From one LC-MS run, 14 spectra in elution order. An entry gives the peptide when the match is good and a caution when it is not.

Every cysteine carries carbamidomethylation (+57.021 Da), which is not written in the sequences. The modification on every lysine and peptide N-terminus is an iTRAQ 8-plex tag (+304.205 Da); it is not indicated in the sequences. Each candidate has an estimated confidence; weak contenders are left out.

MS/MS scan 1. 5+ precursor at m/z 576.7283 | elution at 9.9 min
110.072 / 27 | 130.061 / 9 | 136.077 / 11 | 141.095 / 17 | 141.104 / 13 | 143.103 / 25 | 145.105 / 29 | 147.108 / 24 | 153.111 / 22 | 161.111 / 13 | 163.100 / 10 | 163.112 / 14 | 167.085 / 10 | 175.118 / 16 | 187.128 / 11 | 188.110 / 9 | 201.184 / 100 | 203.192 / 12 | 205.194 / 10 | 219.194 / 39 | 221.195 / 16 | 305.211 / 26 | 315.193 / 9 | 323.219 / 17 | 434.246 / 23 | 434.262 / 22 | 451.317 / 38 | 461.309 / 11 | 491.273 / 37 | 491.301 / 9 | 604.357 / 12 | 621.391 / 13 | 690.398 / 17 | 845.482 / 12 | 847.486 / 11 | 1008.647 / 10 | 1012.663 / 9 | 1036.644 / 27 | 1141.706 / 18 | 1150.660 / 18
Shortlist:
#1 EGLKLDDETEEEKK	0.99
Mods: only the fixed ones
Intensity explained: 27%
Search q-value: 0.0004
Protein match: Heat shock protein 90 (Ahy_B05g073905, A0A444YXE1)
Organism: Arachis hypogaea
Order not shown by the fragments: L5-D7, E8-E10, E12-K13
Annotated peaks: y1 451.317, y3 1012.663, y4 1141.706, b1 434.262, b2 491.273, b3 604.357, b4 1036.644, b7^2 690.398, whole tag 305.211

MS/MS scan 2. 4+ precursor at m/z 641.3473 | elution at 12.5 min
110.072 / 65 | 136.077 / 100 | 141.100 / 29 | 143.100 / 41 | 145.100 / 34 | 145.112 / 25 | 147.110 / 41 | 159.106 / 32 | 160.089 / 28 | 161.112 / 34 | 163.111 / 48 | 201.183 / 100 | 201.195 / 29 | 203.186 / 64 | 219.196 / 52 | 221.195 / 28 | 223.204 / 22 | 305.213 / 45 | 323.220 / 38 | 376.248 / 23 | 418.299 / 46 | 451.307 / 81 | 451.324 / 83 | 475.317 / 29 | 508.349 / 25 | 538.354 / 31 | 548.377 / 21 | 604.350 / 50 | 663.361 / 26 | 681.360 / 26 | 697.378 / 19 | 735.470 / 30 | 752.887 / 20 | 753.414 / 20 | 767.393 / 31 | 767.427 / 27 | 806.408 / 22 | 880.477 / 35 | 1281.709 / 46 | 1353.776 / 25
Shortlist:
#1 GIEYLHSQGTNVSHGNIK	0.90
Mods: only the fixed ones
Intensity explained: 28%
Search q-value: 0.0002
Order not shown by the fragments: G1-I2, L5-N11, V12-H14, G15-I17
Annotated peaks: y1 451.324, y4 735.470, b2 475.317, b3 604.350, b4 767.427, b11^2 752.887, imm H 110.072, imm Y 136.077, whole tag 305.213

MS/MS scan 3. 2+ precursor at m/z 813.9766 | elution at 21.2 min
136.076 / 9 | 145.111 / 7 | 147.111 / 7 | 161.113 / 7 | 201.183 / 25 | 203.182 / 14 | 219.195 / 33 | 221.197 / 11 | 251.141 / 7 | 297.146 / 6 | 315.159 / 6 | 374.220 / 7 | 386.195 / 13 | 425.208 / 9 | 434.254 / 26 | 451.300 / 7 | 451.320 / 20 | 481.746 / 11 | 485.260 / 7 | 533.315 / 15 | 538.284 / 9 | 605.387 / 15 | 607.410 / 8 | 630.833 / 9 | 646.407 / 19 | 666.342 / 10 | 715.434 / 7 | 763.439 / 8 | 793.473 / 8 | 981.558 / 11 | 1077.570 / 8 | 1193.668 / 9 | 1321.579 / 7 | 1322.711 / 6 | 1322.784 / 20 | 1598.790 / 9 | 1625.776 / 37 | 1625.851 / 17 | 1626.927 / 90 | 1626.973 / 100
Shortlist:
#1 EVISTWGVK	0.99
Mods: only the fixed ones
Intensity explained: 19%
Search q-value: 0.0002
Protein match: Pyruvate kinase (Ahy_A02g005572, A0A445E7K7)
Organism: Arachis hypogaea
Order not shown by the fragments: S4-T5
Annotated peaks: y1 451.320, y3 607.410, y4 793.473, y6 981.558, b1 434.254, b2 533.315, b3 646.407, b7 1077.570, b4-18 715.434

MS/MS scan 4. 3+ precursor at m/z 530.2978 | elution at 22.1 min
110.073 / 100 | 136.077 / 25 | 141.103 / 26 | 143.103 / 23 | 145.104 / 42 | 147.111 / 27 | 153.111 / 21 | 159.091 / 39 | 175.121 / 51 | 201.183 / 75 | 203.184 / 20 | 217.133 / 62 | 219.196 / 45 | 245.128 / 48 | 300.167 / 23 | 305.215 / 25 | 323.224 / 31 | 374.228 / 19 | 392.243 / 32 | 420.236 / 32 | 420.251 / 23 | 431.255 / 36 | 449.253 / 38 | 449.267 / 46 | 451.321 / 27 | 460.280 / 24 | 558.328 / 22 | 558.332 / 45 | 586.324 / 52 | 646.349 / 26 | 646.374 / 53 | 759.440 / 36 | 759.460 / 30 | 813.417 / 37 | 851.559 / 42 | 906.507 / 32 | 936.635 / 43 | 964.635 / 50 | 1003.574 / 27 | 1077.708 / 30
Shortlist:
#1 SGHPFIWVVSR	0.99
Mods: only the fixed ones
Intensity explained: 43%
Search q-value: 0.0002
Order not shown by the fragments: V8-S10
Annotated peaks: y1 175.121, y4 460.280, y5 646.374, y6 759.460, y7 906.507, y8 1003.574, b1 392.243, b2 449.267, b3 586.324, y2-17 245.128, b2-18 431.255, a3 558.332, imm H 110.073, imm W 159.091, whole tag 305.215

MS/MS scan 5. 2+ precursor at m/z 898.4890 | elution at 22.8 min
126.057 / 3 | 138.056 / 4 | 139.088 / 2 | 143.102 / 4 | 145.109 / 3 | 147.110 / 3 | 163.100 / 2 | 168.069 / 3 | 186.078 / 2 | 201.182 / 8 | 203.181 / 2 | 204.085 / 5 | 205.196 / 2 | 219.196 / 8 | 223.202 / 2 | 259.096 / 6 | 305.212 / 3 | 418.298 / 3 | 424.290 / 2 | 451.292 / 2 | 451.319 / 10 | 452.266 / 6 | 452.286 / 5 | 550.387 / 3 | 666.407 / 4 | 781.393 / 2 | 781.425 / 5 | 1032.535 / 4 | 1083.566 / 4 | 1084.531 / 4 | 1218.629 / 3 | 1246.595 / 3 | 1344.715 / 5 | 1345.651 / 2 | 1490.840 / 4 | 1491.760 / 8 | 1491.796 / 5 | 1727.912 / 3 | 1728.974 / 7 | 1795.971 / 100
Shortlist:
#1 FTLDTSNYVK	0.90
Mods: only the fixed ones
Intensity explained: 16%
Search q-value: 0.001
Order not shown by the fragments: T2-L3, T5-N7
Annotated peaks: y1 451.319, y2 550.387, y9 1344.715, b1 452.286, b3 666.407, b4 781.425, b7 1083.566, a1 424.290, whole tag 305.212

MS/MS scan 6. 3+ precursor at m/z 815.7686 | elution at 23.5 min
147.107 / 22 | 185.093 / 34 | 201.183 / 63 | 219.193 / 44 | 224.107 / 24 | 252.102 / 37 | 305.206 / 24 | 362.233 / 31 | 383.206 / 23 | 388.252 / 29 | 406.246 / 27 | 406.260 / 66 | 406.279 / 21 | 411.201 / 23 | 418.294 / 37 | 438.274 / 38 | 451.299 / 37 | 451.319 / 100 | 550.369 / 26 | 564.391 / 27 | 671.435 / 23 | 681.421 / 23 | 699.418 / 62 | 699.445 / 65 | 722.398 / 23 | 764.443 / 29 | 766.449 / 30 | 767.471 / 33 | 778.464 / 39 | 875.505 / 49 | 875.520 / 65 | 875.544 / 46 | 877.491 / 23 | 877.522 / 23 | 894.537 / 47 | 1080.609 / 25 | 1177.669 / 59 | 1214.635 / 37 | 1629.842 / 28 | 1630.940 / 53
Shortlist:
#1 TPPVPPSFPDGSSPPMVK	0.90
Mods: only the fixed ones
Intensity explained: 31%
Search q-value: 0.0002
Order not shown by the fragments: P2-V4, P5-S13, M16-V17
Annotated peaks: y1 451.319, y3 681.421, y4 778.464, y5 875.544, y5^2 438.274, b1 406.260, b4 699.445, b6-18 875.520, a4 671.435

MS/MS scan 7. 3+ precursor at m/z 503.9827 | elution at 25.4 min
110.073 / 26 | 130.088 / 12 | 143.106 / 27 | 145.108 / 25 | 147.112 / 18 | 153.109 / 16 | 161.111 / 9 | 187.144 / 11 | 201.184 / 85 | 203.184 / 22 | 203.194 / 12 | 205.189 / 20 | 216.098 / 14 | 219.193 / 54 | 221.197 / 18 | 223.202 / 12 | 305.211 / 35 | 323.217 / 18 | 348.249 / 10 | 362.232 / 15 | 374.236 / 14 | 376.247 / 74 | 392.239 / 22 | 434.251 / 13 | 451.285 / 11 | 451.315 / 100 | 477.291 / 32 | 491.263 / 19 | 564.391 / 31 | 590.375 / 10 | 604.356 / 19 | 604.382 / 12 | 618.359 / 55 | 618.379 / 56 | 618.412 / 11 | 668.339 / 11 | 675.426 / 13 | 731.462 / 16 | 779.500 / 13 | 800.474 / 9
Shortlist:
#1 AELISQIK	0.95
Mods: only the fixed ones
Intensity explained: 40%
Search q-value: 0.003
Order not shown by the fragments: E2-L3, S5-Q6
Annotated peaks: y1 451.315, y2 564.391, y4 779.500, b1 376.247, b3 618.379, b4 731.462, y3-17 675.426, b5-18 800.474, a1 348.249, a2 477.291, a3 590.375, whole tag 305.211

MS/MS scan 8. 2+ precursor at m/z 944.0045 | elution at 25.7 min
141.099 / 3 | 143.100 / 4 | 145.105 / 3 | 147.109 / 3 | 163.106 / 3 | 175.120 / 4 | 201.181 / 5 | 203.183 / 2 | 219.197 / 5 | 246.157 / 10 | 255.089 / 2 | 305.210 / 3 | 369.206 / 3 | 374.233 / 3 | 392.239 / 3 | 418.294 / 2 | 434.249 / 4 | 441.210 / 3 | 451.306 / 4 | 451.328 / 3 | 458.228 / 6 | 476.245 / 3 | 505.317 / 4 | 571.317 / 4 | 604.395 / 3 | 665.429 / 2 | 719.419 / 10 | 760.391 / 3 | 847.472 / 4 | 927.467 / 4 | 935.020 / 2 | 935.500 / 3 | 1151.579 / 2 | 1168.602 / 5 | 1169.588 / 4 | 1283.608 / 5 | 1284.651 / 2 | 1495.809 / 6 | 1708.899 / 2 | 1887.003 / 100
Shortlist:
#1 SLVDQLNNQLPDAR	0.99
Mods: only the fixed ones
Intensity explained: 72%
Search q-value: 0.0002
Order not shown by the fragments: L2-V3, N7-Q9, P11-D12
Annotated peaks: y1 175.120, y2 246.157, y4 458.228, y5 571.317, y8 927.467, y10 1168.602, y11 1283.608, y13 1495.809, b1 392.239, b3 604.395, b4 719.419, b5 847.472, y4-17 441.210, y10-17 1151.579, precursor-18^2 935.020, precursor-17^2 935.500, precursor 1887.003, whole tag 305.210

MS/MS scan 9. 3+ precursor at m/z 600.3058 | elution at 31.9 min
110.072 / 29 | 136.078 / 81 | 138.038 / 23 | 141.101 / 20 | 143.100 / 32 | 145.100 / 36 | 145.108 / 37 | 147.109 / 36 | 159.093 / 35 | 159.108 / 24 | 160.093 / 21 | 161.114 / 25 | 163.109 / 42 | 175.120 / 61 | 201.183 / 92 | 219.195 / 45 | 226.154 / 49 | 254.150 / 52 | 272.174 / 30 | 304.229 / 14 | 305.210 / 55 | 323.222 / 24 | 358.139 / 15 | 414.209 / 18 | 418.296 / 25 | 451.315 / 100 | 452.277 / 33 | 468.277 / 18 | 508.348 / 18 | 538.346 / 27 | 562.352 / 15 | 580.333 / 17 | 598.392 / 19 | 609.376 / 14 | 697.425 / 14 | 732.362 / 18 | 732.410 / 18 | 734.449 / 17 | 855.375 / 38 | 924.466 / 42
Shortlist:
#1 FAGCDVLLSPEMR	0.90
Mods: only the fixed ones
Intensity explained: 10%
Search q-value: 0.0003
Order not shown by the fragments: A2-G3, C4-L7, L8-M12
Annotated peaks: y1 175.120, y6 732.362, b1 452.277, b3 580.333

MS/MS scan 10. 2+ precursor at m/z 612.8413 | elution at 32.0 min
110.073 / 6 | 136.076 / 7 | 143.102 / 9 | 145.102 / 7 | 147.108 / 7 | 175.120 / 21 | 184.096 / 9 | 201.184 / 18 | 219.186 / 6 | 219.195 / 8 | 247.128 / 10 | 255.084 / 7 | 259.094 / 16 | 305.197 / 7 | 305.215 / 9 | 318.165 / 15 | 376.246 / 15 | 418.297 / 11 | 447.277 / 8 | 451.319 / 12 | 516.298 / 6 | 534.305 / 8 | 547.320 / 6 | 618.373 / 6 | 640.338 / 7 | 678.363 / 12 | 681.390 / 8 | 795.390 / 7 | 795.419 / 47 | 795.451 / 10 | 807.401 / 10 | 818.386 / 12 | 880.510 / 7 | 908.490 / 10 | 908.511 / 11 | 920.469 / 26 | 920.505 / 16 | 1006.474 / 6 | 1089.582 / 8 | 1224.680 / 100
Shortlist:
#1 LEALGFDR	0.85
#2 something unlisted	0.15
Mods: only the fixed ones
Intensity explained: 13%
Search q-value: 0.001
Order not shown by the fragments: L4-D7
Annotated peaks: y1 175.120, y6 678.363, y7 807.401, b1 418.297, b3 618.373, whole tag 305.215

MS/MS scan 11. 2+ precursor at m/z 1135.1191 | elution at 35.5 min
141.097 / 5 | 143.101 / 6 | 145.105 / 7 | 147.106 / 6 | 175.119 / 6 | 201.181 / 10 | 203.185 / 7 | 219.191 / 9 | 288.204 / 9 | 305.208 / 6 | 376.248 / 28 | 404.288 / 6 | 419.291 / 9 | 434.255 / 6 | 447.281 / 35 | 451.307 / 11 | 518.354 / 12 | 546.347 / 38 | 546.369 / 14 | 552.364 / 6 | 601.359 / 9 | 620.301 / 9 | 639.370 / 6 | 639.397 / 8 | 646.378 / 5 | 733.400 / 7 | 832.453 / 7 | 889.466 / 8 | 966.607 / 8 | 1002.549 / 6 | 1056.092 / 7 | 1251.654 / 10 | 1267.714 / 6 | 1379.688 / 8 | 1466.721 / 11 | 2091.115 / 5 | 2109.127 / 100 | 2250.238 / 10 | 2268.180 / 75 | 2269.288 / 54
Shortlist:
#1 VNQQDIWDITLSTK	0.90
Mods: only the fixed ones
Intensity explained: 8%
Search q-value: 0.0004
Order not shown by the fragments: V1-Q3, Q4-D5, W7-D8, I9-L11, T13-K14
Annotated peaks: y2 552.364, y3 639.397, y6 966.607, y8 1267.714, b3 646.378, b5 889.466, b6 1002.549

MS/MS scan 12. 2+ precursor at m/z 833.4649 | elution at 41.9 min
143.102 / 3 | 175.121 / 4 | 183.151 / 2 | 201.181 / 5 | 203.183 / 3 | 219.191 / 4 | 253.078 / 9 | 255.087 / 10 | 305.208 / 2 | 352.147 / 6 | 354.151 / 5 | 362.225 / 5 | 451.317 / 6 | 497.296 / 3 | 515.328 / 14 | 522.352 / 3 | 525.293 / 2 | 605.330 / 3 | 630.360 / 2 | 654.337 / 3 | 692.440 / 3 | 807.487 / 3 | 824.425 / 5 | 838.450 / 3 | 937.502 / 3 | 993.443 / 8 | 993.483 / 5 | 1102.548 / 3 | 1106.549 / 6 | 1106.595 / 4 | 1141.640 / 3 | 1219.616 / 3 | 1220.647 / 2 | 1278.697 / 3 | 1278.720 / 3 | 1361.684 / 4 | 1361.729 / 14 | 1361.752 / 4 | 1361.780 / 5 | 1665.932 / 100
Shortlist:
#1 GYEVAIVDNLIR	0.90
Mods: only the fixed ones
Intensity explained: 52%
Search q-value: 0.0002
Order not shown by the fragments: G1-Y2, V4-V7, N9-I11
Annotated peaks: y1 175.121, y4 515.328, y5 630.360, y10 1141.640, b2 525.293, b3 654.337, b10-17 1361.729, a2 497.296, precursor 1665.932

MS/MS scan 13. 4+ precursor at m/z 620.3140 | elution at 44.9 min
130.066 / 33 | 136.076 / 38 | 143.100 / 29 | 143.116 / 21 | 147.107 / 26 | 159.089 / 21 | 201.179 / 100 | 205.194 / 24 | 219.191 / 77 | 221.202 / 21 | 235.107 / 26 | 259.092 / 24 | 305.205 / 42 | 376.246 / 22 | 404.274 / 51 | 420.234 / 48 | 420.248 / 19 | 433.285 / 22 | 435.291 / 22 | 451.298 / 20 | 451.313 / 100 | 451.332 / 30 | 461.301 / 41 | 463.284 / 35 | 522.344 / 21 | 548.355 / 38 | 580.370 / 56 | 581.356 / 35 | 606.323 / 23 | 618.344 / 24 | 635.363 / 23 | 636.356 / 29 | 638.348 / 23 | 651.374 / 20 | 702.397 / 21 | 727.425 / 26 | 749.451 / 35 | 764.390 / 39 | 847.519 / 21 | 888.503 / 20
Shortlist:
#1 DWTGLDFNSIMNEAEK	0.90
Mods: only the fixed ones
Intensity explained: 20%
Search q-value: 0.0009
Order not shown by the fragments: T3-G4, L5-A14
Annotated peaks: y1 451.313, y2 580.370, b1 420.234, b2 606.323, b4 764.390

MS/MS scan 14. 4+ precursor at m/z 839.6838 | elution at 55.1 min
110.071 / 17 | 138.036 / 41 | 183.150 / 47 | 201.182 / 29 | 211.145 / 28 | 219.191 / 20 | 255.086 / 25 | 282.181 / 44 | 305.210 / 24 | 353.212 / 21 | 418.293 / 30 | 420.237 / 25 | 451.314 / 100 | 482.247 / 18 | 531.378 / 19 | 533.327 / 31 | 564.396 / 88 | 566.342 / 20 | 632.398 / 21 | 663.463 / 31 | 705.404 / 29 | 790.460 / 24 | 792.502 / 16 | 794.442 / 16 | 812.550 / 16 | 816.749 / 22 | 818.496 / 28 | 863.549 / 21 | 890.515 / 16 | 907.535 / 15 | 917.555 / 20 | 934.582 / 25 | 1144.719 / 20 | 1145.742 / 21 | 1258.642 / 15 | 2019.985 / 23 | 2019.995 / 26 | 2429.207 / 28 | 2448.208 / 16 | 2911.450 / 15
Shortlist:
#1 ISEALVGM[+15.9949]DPTLQSQIDQAMIDLDK	0.50
#2 ISEALVGMDPTLQSQIDQAM[+15.9949]IDLDK	0.40
The doubt is over which residue is modified.
Annotated peaks under the best match: y1 451.314, y2 566.342, y4 794.442, y5 907.535, b1 418.293, b4 705.404, b5 818.496, b6 917.555, y5-17 890.515, whole tag 305.210

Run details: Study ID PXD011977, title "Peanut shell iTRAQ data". Origin (species): Arachis hypogaea. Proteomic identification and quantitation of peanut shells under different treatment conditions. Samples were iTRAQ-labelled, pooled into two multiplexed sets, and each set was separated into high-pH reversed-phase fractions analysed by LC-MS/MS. Recorded for this sample: run type: fraction series; material: shell; extract: high-pH reversed-phase peptide fraction; itraq channels: mixed treatment conditions. Digested with trypsin. Mass spectrometer used: TripleTOF 5600.